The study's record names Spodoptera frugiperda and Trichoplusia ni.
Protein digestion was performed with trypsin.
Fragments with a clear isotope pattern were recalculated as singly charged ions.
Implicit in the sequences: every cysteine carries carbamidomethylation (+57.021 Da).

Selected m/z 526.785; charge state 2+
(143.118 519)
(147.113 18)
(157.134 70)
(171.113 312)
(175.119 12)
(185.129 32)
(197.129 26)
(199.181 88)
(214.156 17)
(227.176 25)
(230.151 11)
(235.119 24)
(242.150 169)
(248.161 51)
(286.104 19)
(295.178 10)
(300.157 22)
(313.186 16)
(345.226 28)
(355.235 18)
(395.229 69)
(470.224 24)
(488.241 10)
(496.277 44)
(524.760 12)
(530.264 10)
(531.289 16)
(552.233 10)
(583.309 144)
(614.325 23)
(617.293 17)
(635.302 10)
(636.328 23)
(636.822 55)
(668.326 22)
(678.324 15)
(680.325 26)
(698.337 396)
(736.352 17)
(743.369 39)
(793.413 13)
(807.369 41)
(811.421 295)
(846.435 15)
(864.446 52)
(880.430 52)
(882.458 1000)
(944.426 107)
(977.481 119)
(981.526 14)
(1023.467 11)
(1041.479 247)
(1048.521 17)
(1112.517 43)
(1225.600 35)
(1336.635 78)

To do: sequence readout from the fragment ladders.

Neutral precursor mass: 1051.555 Da, from m/z 526.785 at charge 2+.

y series, read from the C-terminus, beginning at water plus a proton (19.018):
y1 147.113: +128.095 = K
y2 248.161: +101.048 = T
y3 395.229: +147.068 = F
y4 496.277: +101.048 = T
y5 583.309: +87.032 = S
y6 698.337: +115.028 = D
y7 811.421: +113.084 = L/I
y8 882.458: +71.037 = A
y9 981.526: +99.068 = V
Intact peptide (MH+) less the final y ion: 71.04 = A

With a proton (1.007) as the starting point, the b ladder from the N-terminus reads:
b2 171.113: +170.106 = a gap consistent with A + V, or G + L/I
b3 242.150: +71.037 = A
b4 355.235: +113.085 = L/I

The peptide in the match is AVALDSTFTK, at 1051.555 Da by calculation. These steps cannot tell L from I.

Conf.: 99%
Peak assignments:
143.118  a2
147.113  y1
157.134  int. AL-CO
171.113  b2
185.129  int. AL
214.156  a3
230.151  y2-H2O
242.150  b3
248.161  y2
300.157  int. ALD
355.235  b4
395.229  y3
496.277  y4
583.309  y5
680.325  y6-H2O
698.337  y6
793.413  y7-H2O
811.421  y7
864.446  y8-H2O
882.458  y8
981.526  y9